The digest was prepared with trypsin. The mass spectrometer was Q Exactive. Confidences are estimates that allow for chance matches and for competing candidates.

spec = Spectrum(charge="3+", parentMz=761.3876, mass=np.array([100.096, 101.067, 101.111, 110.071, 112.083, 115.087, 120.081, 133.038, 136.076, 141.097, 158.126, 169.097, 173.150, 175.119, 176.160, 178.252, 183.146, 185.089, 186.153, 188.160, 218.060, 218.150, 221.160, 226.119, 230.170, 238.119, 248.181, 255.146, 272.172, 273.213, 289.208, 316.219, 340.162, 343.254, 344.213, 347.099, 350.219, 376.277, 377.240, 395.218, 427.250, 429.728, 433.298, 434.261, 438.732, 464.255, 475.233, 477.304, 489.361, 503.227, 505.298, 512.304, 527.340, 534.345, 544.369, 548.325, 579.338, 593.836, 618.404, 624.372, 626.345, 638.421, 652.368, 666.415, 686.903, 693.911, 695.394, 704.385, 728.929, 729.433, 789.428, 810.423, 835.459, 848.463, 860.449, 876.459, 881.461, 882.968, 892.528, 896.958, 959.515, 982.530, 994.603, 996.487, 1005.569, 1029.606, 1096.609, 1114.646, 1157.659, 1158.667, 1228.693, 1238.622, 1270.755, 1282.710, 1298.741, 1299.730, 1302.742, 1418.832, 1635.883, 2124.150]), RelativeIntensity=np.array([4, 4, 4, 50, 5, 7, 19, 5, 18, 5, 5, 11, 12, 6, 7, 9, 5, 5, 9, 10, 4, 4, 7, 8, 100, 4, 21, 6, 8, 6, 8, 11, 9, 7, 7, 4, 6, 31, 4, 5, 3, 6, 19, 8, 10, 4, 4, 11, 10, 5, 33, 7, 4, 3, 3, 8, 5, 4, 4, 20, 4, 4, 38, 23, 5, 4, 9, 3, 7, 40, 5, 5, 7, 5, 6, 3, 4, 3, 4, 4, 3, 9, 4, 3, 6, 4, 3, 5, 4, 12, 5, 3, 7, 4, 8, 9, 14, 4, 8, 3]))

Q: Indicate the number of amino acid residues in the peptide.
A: It has 17 residues.

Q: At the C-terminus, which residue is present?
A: Lysine (K)

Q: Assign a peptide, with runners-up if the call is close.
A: [+229.1629]-FGAFHSPALEDADFDGK[+229.1629] [99%]

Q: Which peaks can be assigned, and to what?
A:
  110.071 imm(H)
  120.081 imm(F)
  230.170 intact tag
  376.277 y1
  377.240 b1
  395.218 b5^2
  429.728 b6-H2O^2
  433.298 y2
  434.261 b2
  438.732 b6^2
  477.304 a3
  505.298 b3
  548.325 y3
  624.372 a4
  652.368 b4
  695.394 y4
  789.428 b5
  810.423 y5
  848.463 a6
  876.459 b6
  881.461 y6
  996.487 y7
  1238.622 y9

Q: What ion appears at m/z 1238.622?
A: Ion: y9. m/z: 1238.622. Corresponds to the last 9 residues (LEDADFDGK), charge 1+.

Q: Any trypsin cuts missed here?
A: It has none.

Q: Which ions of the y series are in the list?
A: y1, y2, y3, y4, y5, y6, y7 and y9.

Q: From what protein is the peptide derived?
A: EH domain-containing protein 2 (EHD2, Q9NZN4), residues 42 to 58.